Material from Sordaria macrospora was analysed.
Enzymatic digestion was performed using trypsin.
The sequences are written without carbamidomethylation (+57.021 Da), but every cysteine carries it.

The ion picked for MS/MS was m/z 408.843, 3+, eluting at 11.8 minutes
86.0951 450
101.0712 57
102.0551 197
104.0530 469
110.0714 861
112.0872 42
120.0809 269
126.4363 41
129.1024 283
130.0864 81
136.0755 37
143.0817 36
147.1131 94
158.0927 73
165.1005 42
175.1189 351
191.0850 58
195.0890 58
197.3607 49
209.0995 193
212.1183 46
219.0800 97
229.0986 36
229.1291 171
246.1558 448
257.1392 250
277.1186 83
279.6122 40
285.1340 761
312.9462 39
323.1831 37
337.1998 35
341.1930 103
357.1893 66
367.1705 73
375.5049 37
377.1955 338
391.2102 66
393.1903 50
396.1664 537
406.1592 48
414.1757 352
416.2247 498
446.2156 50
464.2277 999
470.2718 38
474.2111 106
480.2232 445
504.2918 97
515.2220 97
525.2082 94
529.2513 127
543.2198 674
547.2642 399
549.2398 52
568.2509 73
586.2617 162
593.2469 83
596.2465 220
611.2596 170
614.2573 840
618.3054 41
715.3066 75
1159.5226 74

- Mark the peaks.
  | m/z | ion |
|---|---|
| 175.1189 | y1 +R |
| 246.1558 | y2 +A |
| 377.1955 | y3 +M |
| 464.2277 | y4 +S |
| 611.2596 | y5 +M(ox) |
| 285.1340 | b2 +HF |
| 414.1757 | b3 +E |
| 543.2198 | b4 +E |
| 614.2573 | b5 +A |
| 158.0927 | y1-NH3 |
| 229.1291 | y2-NH3 |
| 446.2156 | y4-H2O |
| 547.2642 | y5-CH4SO |
| 593.2469 | y5-H2O |
| 618.3054 | y6-CH4SO |
| 396.1664 | b3-H2O |
| 525.2082 | b4-H2O |
| 596.2465 | b5-H2O |
| 257.1392 | a2 |
| 515.2220 | a4 |
| 586.2617 | a5 |
| 191.0850 | int AM(ox)-CO |
| 219.0800 | int AM(ox) |
| 277.1186 | int FE |
| 406.1592 | int FEE |
| 102.0551 | Imm-E |
| 104.0530 | Imm-M |
| 110.0714 | Imm-H |
| 112.0872 | Imm-R-NH3 |
| 120.0809 | Imm-F |

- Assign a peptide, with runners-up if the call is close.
  1. HFEEAM(ox)SMAR (0.95)

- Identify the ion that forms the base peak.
  The peak at m/z 464.2277 belongs to y4, i.e. the last 4 residues (SMAR), charge 1+.

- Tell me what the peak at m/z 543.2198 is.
  Assignment for m/z 543.2198: b4, i.e. the first 4 residues (HFEE), charge 1+.